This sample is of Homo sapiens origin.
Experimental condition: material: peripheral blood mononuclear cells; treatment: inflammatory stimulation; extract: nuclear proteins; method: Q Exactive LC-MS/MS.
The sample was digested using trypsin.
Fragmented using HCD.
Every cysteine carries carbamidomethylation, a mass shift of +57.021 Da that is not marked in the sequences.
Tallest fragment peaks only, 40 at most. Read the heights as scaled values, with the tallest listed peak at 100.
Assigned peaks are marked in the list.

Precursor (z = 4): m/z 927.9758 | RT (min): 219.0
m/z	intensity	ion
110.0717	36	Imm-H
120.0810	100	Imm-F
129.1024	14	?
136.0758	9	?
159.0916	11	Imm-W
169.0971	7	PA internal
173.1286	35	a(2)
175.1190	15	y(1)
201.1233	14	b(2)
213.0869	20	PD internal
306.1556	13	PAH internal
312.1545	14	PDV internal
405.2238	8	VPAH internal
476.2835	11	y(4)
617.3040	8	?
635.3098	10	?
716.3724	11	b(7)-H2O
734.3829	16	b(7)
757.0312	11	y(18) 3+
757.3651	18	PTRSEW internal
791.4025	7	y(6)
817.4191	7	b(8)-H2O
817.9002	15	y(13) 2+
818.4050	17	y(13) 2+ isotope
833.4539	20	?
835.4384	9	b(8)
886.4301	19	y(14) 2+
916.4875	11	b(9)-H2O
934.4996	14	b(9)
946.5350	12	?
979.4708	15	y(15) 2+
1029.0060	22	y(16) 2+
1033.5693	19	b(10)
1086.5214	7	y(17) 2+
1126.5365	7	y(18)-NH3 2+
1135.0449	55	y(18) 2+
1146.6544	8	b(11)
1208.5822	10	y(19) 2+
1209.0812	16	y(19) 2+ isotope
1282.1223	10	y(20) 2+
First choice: TVPAHVETVVLFFPDVWHCLPTRSEWETLSR
Certainty: very high, 98%
Modified residues: only the fixed ones
Molecular formula: C171H254N44O47S
Monoisotopic mass: 3707.8559 Da
Error: +4.9 ppm
Species: Homo sapiens
Observed mass: 3707.874 Da